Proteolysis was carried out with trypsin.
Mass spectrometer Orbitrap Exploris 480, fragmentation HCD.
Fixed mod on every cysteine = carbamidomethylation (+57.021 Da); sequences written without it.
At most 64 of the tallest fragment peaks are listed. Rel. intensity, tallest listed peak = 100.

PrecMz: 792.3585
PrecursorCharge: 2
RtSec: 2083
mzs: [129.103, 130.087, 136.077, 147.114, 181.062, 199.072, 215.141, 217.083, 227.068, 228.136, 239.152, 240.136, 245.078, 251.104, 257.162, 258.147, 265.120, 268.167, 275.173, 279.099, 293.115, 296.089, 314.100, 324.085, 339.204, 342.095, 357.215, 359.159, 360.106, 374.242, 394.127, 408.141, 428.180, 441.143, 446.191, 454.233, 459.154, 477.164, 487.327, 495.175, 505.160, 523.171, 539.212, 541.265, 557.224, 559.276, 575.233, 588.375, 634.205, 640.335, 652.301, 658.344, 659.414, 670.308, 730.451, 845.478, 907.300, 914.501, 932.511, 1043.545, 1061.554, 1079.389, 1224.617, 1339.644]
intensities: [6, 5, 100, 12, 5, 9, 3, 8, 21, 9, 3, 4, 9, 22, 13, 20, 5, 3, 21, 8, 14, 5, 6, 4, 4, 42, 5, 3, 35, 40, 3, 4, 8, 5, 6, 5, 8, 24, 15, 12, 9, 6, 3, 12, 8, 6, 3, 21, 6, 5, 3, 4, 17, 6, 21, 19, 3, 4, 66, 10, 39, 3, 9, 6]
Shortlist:
1. EDDYESDAATIVQK (confidence 99%)
Chemical formula: C66H102N16O29
Monoisotopic mass: 1582.6999 Da
Explained intensity: 82%
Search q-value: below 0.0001
Order not shown by the fragments: E1-D2
Explained peaks: y1 147.114, y2 275.173, y3 374.242, y4 487.327, y5 588.375, y6 659.414, y7 730.451, y8 845.478, y9 932.511, y10 1061.554, y11 1224.617, y12 1339.644, b2 245.078, b3 360.106, b4 523.171, y1-18 129.103, y1-17 130.087, y2-18 257.162, y2-17 258.147, y3-17 357.215, y9-18 914.501, y10-18 1043.545, b2-18 227.068, b3-18 342.095, b4-18 505.160, b5-18 634.205, b8-18 907.300, b10-18 1079.389, a2 217.083, a4 495.175, internal-TI 215.141, internal-VQ 228.136, internal-DY-28 251.104, internal-YE-28 265.120, internal-DY 279.099, internal-YE 293.115, internal-DAAT 359.159, internal-DDY 394.127, internal-DYE 408.141, Y immonium 136.077